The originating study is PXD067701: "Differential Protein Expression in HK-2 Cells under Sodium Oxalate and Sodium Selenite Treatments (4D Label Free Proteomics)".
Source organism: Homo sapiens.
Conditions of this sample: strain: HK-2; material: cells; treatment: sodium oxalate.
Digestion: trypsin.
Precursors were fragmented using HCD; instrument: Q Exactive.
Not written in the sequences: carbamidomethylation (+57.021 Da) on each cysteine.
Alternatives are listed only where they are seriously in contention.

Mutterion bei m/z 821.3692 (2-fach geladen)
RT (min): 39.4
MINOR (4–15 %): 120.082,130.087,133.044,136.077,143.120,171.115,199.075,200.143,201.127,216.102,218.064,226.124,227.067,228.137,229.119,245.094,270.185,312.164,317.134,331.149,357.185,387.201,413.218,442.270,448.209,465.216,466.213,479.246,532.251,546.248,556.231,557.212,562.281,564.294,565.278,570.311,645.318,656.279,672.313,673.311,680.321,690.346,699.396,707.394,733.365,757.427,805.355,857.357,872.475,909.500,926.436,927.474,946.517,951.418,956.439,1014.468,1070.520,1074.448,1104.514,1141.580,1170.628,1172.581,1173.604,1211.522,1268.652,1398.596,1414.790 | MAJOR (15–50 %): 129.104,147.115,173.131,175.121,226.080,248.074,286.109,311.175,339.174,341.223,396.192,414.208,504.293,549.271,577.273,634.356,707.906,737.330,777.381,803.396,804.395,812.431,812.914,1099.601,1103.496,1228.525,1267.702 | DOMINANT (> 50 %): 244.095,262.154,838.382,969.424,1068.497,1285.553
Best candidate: ENIGCVMTGMTADSR (99%)
Molecular formula: C63H108N20O25S3; Calculated mass: 1640.6957 Da; Precursor mass error: +17.2 ppm; Intensity explained: 52%; Backbone bonds with an ion: 11 of 14; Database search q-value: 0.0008; Organism: Homo sapiens; Observed mass: 1640.724 Da; Order not shown by the fragments: E1-N2, T11-D13
Peaks accounted for:
| m/z | ion |
|---|---|
| 175.121 | y1 |
| 262.154 | y2 |
| 549.271 | y5 |
| 680.321 | y6 |
| 737.330 | y7 |
| 838.382 | y8 |
| 969.424 | y9 |
| 1068.497 | y10 |
| 1228.525 | y11 |
| 1285.553 | y12 |
| 244.095 | b2 |
| 357.185 | b3 |
| 414.208 | b4 |
| 673.311 | b6 |
| 532.251 | y5-NH3 |
| 951.418 | y9-H2O |
| 226.080 | b2-H2O |
| 227.067 | b2-NH3 |
| 339.174 | b3-H2O |
| 396.192 | b4-H2O |
| 556.231 | b5-H2O |
| 557.212 | b5-NH3 |
| 656.279 | b6-NH3 |
| 216.102 | a2 |
| 143.120 | internal IG-CO |
| 171.115 | internal IG |
| 200.143 | internal NI-CO |
| 218.064 | internal GC |
| 228.137 | internal NI |
| 317.134 | internal GCV |
| 331.149 | internal IGC |
| 133.044 | immonium C(cam) |